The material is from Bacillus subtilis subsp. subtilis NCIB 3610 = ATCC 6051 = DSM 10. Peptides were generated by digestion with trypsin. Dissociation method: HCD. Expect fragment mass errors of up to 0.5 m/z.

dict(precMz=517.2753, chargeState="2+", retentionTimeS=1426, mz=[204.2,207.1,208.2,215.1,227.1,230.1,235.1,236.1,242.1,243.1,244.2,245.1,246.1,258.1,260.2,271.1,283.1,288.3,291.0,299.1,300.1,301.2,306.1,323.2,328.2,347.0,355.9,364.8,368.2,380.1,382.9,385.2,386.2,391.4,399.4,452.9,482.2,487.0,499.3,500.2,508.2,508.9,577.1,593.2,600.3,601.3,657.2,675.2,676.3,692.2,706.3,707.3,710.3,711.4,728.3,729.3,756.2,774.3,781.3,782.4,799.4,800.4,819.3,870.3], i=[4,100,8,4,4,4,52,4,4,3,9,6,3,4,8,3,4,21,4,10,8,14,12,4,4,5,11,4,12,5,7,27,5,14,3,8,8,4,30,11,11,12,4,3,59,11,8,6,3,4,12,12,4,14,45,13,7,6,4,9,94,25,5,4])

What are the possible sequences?
1. AYAQTNPLR (99%)

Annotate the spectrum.
y2 at 288.3, y3 at 385.2, y4 at 499.3, y5 at 600.3, y6 at 728.3, y7 at 799.4, b2 at 235.1, b3 at 306.1, y2-NH3 at 271.1, y3-NH3 at 368.2, y6-H2O at 710.3, y6-NH3 at 711.4, y6-H2O 2+ at 355.9, y7-NH3 at 782.4, a2 at 207.1, p-H2O 2+ at 508.2, y3 isotope at 386.2, y4 isotope at 500.2, y5 isotope at 601.3, y7 isotope at 800.4

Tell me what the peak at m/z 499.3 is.
m/z 499.3, ion y4, the last 4 residues (NPLR), charge 1+.

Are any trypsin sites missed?
No missed cleavages.

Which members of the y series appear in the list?
y2, y3, y4, y5, y6 and y7.

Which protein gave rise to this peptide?
Protein translocase subunit SecA (secA, P28366), residues 742 to 750.